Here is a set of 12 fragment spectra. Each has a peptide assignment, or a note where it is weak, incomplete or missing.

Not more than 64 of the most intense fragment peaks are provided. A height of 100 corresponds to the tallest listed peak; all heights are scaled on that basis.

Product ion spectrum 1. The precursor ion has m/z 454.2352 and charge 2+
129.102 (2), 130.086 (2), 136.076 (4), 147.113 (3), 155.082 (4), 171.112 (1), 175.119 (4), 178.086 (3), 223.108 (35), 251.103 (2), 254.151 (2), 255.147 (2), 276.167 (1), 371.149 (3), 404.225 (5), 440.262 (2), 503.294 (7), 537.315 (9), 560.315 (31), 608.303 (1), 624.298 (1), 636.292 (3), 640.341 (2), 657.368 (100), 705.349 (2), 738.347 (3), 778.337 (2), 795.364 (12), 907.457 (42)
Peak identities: 657.368 y6+, 223.108 a2+, 560.315 y5+, 503.294 y4+, 404.225 y3+, 155.082 int PG, 136.076 immonium Y, 175.119 y1+, 251.103 b2+, 640.341 y6-NH3+, 254.151 int PGV, 276.167 y2+
Best hit: SYPGVQTR [95%]

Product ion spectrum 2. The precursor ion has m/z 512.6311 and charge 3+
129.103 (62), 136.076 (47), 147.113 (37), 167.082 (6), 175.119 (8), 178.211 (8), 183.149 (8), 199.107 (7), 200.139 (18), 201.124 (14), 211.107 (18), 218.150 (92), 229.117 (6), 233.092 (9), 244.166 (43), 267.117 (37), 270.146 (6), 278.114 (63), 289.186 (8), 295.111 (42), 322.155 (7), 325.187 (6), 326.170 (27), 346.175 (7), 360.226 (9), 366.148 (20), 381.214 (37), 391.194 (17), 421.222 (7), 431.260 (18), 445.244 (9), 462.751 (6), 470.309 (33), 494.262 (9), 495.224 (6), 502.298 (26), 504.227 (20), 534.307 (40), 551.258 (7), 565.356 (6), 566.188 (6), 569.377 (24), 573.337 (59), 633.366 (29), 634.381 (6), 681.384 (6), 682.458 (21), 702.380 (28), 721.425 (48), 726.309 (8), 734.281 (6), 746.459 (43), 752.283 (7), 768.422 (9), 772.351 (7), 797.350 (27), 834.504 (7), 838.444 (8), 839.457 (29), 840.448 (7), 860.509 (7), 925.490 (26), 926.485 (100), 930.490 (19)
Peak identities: none
Best hit: no reliable match

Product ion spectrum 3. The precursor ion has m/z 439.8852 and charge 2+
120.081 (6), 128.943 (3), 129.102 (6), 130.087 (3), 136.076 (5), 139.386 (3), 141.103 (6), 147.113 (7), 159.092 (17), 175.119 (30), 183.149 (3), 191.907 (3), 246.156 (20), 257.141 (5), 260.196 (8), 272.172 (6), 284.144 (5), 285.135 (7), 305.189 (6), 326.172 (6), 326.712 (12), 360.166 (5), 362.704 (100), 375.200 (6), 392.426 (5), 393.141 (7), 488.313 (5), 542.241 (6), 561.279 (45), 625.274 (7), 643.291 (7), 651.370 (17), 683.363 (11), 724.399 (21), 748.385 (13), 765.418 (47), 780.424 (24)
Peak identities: none
Best hit: no reliable match

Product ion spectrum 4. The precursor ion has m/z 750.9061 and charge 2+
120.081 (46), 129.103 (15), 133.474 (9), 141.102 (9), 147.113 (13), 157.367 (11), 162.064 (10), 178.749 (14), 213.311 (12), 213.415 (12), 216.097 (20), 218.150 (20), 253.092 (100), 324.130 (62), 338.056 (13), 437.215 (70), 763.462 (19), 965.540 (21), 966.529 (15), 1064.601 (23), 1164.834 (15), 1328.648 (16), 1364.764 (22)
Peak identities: none
Best hit: no peptide assigned

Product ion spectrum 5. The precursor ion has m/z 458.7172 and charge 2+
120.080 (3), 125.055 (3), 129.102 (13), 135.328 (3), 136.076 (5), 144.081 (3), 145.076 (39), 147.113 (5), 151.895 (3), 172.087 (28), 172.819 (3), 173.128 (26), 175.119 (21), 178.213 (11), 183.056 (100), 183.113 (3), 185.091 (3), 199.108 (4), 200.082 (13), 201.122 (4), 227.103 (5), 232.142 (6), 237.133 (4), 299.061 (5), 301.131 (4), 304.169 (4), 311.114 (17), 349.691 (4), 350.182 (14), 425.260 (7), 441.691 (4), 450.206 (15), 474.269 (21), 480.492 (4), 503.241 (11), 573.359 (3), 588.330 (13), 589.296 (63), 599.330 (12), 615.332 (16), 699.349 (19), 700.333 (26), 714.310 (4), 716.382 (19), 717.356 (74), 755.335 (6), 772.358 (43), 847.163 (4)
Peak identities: none
Best hit: unassigned

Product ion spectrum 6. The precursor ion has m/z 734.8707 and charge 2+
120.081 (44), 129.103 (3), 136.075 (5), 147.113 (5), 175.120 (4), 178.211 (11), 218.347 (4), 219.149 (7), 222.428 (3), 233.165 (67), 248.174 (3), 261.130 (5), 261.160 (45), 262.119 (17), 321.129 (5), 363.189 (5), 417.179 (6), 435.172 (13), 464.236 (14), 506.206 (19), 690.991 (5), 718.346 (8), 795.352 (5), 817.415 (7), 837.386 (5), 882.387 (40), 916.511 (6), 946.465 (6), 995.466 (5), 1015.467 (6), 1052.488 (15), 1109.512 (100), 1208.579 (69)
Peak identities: none
Best hit: not identified

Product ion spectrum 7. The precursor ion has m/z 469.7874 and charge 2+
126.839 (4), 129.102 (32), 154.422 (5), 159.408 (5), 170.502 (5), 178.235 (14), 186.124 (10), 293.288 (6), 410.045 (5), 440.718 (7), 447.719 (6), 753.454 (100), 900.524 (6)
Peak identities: none
Best hit: not identified

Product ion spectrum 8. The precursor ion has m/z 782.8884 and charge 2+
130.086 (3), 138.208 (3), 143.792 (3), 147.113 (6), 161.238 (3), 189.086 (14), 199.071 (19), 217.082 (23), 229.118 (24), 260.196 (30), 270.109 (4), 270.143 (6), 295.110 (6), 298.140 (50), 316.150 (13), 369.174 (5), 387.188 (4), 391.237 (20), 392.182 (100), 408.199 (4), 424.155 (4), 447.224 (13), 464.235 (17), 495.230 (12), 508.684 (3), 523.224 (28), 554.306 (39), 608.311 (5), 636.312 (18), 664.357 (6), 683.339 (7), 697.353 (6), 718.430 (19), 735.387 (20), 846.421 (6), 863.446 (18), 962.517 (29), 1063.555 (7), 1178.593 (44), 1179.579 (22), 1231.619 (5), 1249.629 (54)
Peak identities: none
Best hit: none found

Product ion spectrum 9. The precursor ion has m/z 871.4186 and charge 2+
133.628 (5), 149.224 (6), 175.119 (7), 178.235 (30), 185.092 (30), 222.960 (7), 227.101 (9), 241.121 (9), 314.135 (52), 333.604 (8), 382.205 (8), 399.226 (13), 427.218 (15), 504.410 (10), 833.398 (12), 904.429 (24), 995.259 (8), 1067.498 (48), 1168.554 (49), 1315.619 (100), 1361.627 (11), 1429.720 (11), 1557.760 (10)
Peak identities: none
Best hit: unassigned

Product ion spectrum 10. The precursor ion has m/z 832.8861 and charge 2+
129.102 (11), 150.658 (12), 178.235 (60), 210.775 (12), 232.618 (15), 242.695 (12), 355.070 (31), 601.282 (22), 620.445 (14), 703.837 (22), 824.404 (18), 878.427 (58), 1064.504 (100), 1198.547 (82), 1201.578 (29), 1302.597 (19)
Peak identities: 1064.504 y9+, 878.427 y8+, 1201.578 y10+, 601.282 b5+, 1302.597 y11+
Best hit: YAQTHWSEETSIGR [90%]

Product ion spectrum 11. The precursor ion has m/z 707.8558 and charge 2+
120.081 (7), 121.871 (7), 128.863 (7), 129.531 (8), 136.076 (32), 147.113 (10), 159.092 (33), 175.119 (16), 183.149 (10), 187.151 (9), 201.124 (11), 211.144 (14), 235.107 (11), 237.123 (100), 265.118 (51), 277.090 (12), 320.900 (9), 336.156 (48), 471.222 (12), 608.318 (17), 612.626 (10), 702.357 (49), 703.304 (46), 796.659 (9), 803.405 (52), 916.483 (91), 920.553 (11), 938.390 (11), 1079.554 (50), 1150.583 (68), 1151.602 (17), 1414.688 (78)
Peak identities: 916.483 y8+, 803.405 y7+, 1079.554 y9+, 336.156 b3+, 136.076 immonium Y, 147.113 y1+, 120.081 immonium F
Best hit: ATYYLAFFGFSK [70%] or other [30%]

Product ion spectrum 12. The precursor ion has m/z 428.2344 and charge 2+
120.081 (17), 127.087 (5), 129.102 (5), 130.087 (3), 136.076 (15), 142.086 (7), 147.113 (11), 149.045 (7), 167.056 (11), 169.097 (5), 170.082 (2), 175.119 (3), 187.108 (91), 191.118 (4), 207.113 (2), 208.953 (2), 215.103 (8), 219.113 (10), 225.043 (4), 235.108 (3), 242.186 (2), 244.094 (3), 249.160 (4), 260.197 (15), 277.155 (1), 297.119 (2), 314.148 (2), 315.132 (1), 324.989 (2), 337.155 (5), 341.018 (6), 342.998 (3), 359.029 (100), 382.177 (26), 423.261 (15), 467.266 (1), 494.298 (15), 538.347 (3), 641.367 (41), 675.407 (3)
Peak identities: 187.108 a2+, 641.367 y5+, 382.177 int FAY, 120.081 immonium F, 260.197 y2+, 136.076 immonium Y, 494.298 y4+, 423.261 y3+, 147.113 y1+, 219.113 int FA, 215.103 b2+, 129.102 y1-H2O+, 249.160 int YL-CO, 191.118 int FA-CO, 235.108 int AY, 130.087 y1-NH3+, 242.186 y2-H2O+, 207.113 int AY-CO, 277.155 int YL
Best hit: DVFAYLK [90%]

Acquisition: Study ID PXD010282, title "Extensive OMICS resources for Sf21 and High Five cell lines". Species listed for the study: Spodoptera frugiperda and Trichoplusia ni. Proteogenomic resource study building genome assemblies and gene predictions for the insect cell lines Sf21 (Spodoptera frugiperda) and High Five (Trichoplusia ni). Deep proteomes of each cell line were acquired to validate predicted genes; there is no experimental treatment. Proteins were subjected to digestion with trypsin. Peaks come from MaxQuant's processed lists, in which most multiply charged fragments are given as 1+.